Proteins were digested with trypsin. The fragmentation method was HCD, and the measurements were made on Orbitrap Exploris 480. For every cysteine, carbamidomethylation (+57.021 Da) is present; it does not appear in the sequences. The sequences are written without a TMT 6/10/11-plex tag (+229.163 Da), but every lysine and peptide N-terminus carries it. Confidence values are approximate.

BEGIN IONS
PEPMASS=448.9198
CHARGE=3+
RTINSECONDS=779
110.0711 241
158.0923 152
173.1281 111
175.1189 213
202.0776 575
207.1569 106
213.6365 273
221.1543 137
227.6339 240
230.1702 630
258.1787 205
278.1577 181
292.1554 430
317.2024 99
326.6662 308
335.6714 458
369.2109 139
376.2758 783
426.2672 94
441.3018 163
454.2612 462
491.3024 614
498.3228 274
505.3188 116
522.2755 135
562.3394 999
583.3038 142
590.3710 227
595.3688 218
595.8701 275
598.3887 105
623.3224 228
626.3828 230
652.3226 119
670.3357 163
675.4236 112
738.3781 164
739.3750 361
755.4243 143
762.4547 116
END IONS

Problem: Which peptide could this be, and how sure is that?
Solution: SHESIGEK (prob. 0.90)

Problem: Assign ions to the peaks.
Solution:
m/z 110.0711: imm(H)
m/z 227.6339: b2 2+
m/z 230.1702: cleaved tag
m/z 292.1554: b3 2+
m/z 317.2024: b1
m/z 326.6662: b4-H2O 2+
m/z 335.6714: b4 2+
m/z 376.2758: y1
m/z 426.2672: a2
m/z 454.2612: b2
m/z 505.3188: y2
m/z 562.3394: y3
m/z 583.3038: b3
m/z 652.3226: b4-H2O
m/z 670.3357: b4
m/z 675.4236: y4
m/z 762.4547: y5

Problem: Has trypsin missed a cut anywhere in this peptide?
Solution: No missed sites.

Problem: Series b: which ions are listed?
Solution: b1, b2, b3 and b4.